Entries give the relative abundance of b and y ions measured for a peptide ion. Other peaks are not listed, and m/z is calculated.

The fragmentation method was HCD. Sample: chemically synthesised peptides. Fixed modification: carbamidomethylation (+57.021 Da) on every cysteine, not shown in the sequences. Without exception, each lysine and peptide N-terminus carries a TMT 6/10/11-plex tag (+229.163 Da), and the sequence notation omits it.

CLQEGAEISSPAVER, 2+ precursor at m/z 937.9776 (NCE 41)
175.119 (70.02) [y1]
304.162 (6.00) [y2]
390.201 (100.00) [b1]
503.285 (34.01) [b2]
571.320 (32.01) [y5]
631.344 (47.00) [b3]
658.352 (14.00) [y6]
745.384 (15.00) [y7]
760.386 (36.01) [b4]
817.408 (29.00) [b5]
858.468 (30.00) [y8]
888.445 (25.00) [b6]
1017.487 (46.00) [b7]
1115.569 (41.99) [y11]
1130.571 (13.00) [b8]
1217.603 (7.00) [b9]
1244.612 (18.01) [y12]
1372.670 (13.00) [y13]
1485.754 (7.00) [y14]

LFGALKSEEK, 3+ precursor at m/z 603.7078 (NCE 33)
343.254 (75.98) [b1]
376.276 (31.01) [y1]
490.323 (24.00) [b2]
505.318 (25.00) [y2]
539.829 (28.00) [y5^2+]
544.865 (45.00) [b6^2+]
547.344 (5.00) [b3]
588.381 (18.01) [b7^2+]
596.371 (16.00) [y6^2+]
618.381 (15.00) [b4]
631.890 (14.00) [y7^2+]
634.361 (9.00) [y3]
652.903 (34.01) [b8^2+]
660.400 (56.01) [y8^2+]
717.424 (20.00) [b9^2+]
721.393 (25.00) [y4]
731.465 (7.00) [b5]
733.935 (100.00) [y9^2+]

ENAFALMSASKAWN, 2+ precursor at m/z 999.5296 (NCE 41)
359.213 (58.01) [b1]
473.256 (73.00) [b2]
544.293 (68.02) [b3]
691.361 (85.01) [b4]
747.435 (6.00) [y4]
762.398 (100.00) [b5]
763.405 (18.01) [y12^2+]
804.945 (18.99) [b11^2+]
834.467 (12.00) [y5]
840.463 (13.00) [b12^2+]
875.482 (50.00) [b6]
992.536 (9.00) [y7]
1006.523 (15.00) [b7]
1093.555 (12.00) [b8]
1123.577 (5.00) [y8]
1251.624 (5.00) [b10]

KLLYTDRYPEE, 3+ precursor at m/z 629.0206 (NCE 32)
148.060 (13.40) [y1]
294.218 (54.64) [b1^2+]
350.760 (58.74) [b2^2+]
374.156 (52.59) [y3]
407.302 (89.70) [b3^2+]
488.833 (32.98) [b4^2+]
537.219 (12.37) [y4]
539.357 (14.43) [b5^2+]
587.428 (7.21) [b1]
596.871 (100.00) [b6^2+]
674.921 (11.34) [b7^2+]
693.320 (52.59) [y5]
756.453 (6.19) [b8^2+]
808.347 (8.25) [y6]
909.395 (20.62) [y7]
1072.458 (35.06) [y8]
1185.542 (15.47) [y9]
1298.626 (11.34) [y10]

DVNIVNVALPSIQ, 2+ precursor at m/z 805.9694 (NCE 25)
147.076 (6.00) [y1]
260.160 (10.00) [y2]
347.193 (1.00) [y3]
444.245 (100.00) [y4]
557.329 (9.00) [y5]
628.366 (2.00) [y6]
671.393 (5.00) [b4]
770.461 (8.00) [b5]
884.504 (8.00) [b6]
983.572 (12.00) [b7]
1053.630 (1.00) [y10]
1054.609 (26.00) [b8]
1167.693 (64.99) [b9]
1351.778 (1.00) [b11]

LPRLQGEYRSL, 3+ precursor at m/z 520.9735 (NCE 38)
132.102 (15.00) [y1]
219.134 (18.99) [y2]
298.708 (29.00) [b3^2+]
343.254 (85.99) [b1]
355.250 (3.00) [b4^2+]
375.235 (6.00) [y3]
419.279 (10.00) [b5^2+]
447.790 (10.00) [b6^2+]
512.311 (100.00) [b7^2+]
538.298 (56.98) [y4]
593.843 (29.00) [b8^2+]
609.833 (38.99) [y10^2+]
667.341 (8.00) [y5]
709.492 (2.00) [b4]
724.362 (48.00) [y6]
852.421 (20.00) [y7]
965.505 (13.00) [y8]
1023.615 (1.00) [b7]

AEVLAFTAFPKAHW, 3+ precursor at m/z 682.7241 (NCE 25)
301.207 (5.00) [b1]
342.156 (16.00) [y2]
434.256 (56.98) [y5^2+]
507.790 (100.00) [y6^2+]
593.832 (7.00) [y8^2+]
642.402 (10.00) [b4]
702.885 (6.00) [y10^2+]
713.440 (31.01) [b5]
817.490 (16.00) [b11^2+]
853.008 (30.00) [b12^2+]
860.508 (12.00) [b6]
867.504 (85.01) [y5]
961.556 (8.00) [b7]
1014.572 (24.00) [y6]
1032.593 (20.00) [b8]
1085.609 (8.00) [y7]
1179.661 (15.00) [b9]

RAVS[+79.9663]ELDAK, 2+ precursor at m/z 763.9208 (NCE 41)
376.276 (37.99) [y1]
386.271 (36.01) [b1]
447.313 (100.00) [y2]
457.308 (12.00) [b2]
556.377 (10.00) [b3]
562.340 (10.00) [y3]
675.424 (9.00) [y4]
804.466 (6.00) [y5]

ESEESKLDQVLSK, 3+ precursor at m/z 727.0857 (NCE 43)
359.213 (100.00) [b1]
376.276 (73.00) [y1]
446.245 (52.00) [b2]
463.308 (81.98) [y2]
574.814 (18.01) [b6^2+]
575.287 (85.99) [b3]
576.392 (58.98) [y3]
631.356 (6.00) [b7^2+]
675.460 (14.00) [y4]
688.869 (87.01) [b8^2+]
704.330 (95.02) [b4]
752.898 (16.00) [b9^2+]
791.362 (50.00) [b5]
802.433 (13.00) [b10^2+]
803.519 (17.00) [y5]
918.546 (7.00) [y6]
1376.731 (5.00) [b8]

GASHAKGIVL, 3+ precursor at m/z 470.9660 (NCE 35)
231.170 (8.57) [y2]
291.664 (100.00) [b4^2+]
327.182 (28.56) [b5^2+]
358.229 (8.57) [b2]
415.289 (2.86) [y6^2+]
445.261 (42.85) [b3]
505.811 (11.43) [b6^2+]
534.322 (31.42) [b7^2+]
582.320 (5.71) [b4]
590.864 (11.43) [b8^2+]
758.534 (5.71) [y5]
829.571 (5.71) [y6]

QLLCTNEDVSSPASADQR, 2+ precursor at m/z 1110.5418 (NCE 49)
175.119 (27.00) [y1]
303.178 (64.01) [y2]
358.229 (100.00) [b1]
418.204 (1.00) [y3]
471.313 (39.99) [b2]
576.274 (1.00) [y5]
584.397 (17.00) [b3]
744.428 (5.00) [b4]
831.396 (1.00) [y8]
845.475 (2.00) [b5]
918.428 (2.00) [y9]
959.518 (2.00) [b6]
1017.496 (3.00) [y10]
1203.588 (3.00) [b8]

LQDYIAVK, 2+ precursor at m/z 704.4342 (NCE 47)
343.254 (46.00) [b1]
376.276 (50.98) [y1]
471.313 (25.00) [b2]
475.344 (18.01) [y2]
546.381 (21.00) [y3]
586.340 (100.00) [b3]
659.465 (5.00) [y4]
749.403 (30.00) [b4]
822.529 (4.00) [y5]
862.487 (9.00) [b5]
933.524 (6.00) [b6]
1065.614 (1.00) [y7]

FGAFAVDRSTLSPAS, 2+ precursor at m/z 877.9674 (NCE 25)
274.140 (71.44) [y3]
361.172 (35.72) [y4]
377.239 (35.72) [b1]
434.260 (10.71) [b2]
505.297 (25.00) [b3]
547.303 (7.14) [b8^2+]
590.819 (7.14) [b9^2+]
641.343 (10.71) [b10^2+]
652.366 (14.28) [b4]
697.885 (42.85) [b11^2+]
723.403 (14.28) [b5]
741.401 (100.00) [b12^2+]
789.927 (7.14) [b13^2+]
818.437 (82.13) [y8]
822.471 (14.28) [b6]
825.446 (100.00) [b14^2+]
933.464 (10.71) [y9]
937.498 (60.69) [b7]
1032.532 (7.14) [y10]
1103.569 (10.71) [y11]
1250.638 (10.71) [y12]
1378.696 (10.71) [y14]
1394.763 (7.14) [b11]
1481.795 (14.28) [b12]

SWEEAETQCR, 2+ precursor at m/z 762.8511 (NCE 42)
175.119 (72.02) [y1]
317.202 (83.98) [b1]
335.150 (25.00) [y2]
463.208 (16.00) [y3]
503.282 (31.01) [b2]
564.256 (52.98) [y4]
632.324 (54.98) [b3]
693.298 (8.00) [y5]
761.367 (100.00) [b4]
764.336 (38.99) [y6]
832.404 (47.00) [b5]
893.378 (22.00) [y7]
961.446 (31.01) [b6]
1022.421 (12.00) [y8]
1062.494 (4.00) [b7]
1208.500 (11.00) [y9]
1350.583 (9.00) [b9]